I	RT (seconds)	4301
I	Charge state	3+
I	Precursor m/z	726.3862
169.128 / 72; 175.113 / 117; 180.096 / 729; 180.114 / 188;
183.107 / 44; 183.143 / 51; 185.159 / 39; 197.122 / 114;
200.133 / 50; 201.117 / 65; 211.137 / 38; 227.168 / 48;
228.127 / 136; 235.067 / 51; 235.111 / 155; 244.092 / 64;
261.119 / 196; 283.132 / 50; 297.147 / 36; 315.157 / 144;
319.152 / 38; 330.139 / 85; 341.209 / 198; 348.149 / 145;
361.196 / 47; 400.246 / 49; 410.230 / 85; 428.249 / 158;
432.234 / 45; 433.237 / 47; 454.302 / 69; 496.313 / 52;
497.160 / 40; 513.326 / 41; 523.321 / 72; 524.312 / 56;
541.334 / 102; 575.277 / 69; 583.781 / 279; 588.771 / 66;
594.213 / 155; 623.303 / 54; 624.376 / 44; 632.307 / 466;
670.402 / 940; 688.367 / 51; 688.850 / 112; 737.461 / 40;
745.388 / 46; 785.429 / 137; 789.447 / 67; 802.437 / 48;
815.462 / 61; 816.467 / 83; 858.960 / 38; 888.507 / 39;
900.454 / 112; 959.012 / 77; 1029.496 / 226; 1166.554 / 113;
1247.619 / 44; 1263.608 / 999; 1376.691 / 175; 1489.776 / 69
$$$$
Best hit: IM(ox)SLNLLLPHEDDPVIWR (99%)
PTMs: oxidation on M2
Calculated monoisotopic mass: 2176.1351 Da
Mass error: +0.8 ppm
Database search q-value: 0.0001
Neutral mass: 2176.137 Da
Order taken from the database: I1-M2, S3-L4, N5-L6, P14-I16, W17-R18
Fragment assignments: 361.196 y2 | 428.249 int(SLNL) | 454.302 int(LNLL) | 497.160 int(HEDD) | 583.781 y9(2+) | 594.213 int(PHEDD) | 623.303 y10-H2O(2+) | 632.307 y10(2+) | 670.402 y5 | 688.367 b6 | 688.850 y11(2+) | 745.388 y12(2+) | 785.429 y6 | 858.960 y14(2+) | 900.454 y7 | 959.012 y16(2+) | 1029.496 y8 | 1166.554 y9 | 1263.608 y10 | 1376.691 y11 | 1489.776 y12

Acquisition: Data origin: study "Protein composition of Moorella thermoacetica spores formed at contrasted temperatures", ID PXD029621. The sample originates from Moorella thermoacetica ATCC 39073. Conditions of this sample: strain: ATCC 39073; material: spores; treatment: sporulation at 55 °C; medium: meat liver agar; extract: total spore protein extract. Proteins were cut into peptides with trypsin. MS/MS on Exactive Plus, fragmentation by HCD.